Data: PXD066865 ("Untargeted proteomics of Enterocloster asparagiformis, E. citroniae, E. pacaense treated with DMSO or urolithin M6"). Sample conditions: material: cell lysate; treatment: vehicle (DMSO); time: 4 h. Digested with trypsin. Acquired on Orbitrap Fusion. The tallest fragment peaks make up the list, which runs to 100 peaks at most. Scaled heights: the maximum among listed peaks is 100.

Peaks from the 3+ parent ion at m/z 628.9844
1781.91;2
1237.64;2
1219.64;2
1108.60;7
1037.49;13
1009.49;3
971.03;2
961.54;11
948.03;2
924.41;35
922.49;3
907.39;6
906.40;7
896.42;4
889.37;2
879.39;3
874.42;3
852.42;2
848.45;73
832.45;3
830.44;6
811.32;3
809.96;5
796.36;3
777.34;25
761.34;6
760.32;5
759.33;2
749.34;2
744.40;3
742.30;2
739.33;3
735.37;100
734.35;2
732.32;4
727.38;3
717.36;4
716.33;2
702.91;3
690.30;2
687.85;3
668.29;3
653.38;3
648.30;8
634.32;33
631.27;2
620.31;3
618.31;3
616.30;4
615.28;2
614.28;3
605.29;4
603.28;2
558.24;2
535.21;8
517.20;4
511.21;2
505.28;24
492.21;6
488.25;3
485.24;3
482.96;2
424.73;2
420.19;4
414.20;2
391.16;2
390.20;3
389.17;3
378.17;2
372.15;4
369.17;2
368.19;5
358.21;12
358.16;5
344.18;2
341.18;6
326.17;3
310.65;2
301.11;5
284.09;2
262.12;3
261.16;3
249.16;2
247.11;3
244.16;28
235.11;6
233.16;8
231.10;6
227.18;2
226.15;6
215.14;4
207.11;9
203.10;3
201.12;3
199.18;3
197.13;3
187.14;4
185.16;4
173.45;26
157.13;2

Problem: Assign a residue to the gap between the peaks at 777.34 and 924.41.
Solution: Observed difference: 147.07. Matching residue: phenylalanine (F). Residue mass: 147.07.

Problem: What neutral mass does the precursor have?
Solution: The m/z less the proton mass (1.00728), all multiplied by 3, is 1883.931 Da.

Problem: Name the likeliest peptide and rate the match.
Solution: YAGQDIEFIITEFNPK
Chance of being right: 99%

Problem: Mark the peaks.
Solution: y6 735.37; y7 848.45; b8 924.41; y5 634.32; y2 244.16; b7 777.34; y4 505.28; b9 1037.49; y3 358.21; y8 961.54; a2 207.11; b5 535.21; b6 648.30; int FI-28 233.16; y9 1108.60; b8-18 906.40; b2 235.11; y7-18 830.44; y2-18 226.15; b8-17 907.39; int TE 231.10; int TEFN 492.21; y3-17 341.18; b7-17 760.32; int GQD 301.11; int DIE 358.16; y6^2+ 368.19; int AGQD 372.15; y5-18 616.30; int IT 215.14; b4 420.19; b5-18 517.20; y6-18 717.36; int IT-28 187.14; int TE-28 203.10; int IEF 390.20; int IT-18 197.13; int II-28 199.18; y4-17 488.25; int FI 261.16; int FN 262.12; a9 1009.49; int TEF 378.17; b6-17 631.27; y10-18 1219.64; int GQDI 414.20; y10 1237.64; b7-18 759.33; int EFN 391.16; a7 749.34; int II 227.18

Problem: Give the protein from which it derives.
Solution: 4-hydroxy-3-methylbut-2-enyl diphosphate reductase (ispH, C0D1C6, [Clostridium] asparagiforme), residues 440 to 455.

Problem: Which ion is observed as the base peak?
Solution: m/z 735.37 corresponds to y6, i.e. the last 6 residues (TEFNPK), charge 1+.

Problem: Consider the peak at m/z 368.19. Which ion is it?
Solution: The peak at m/z 368.19 is assigned to y6^2+, which represents the last 6 residues (TEFNPK), charge 2+.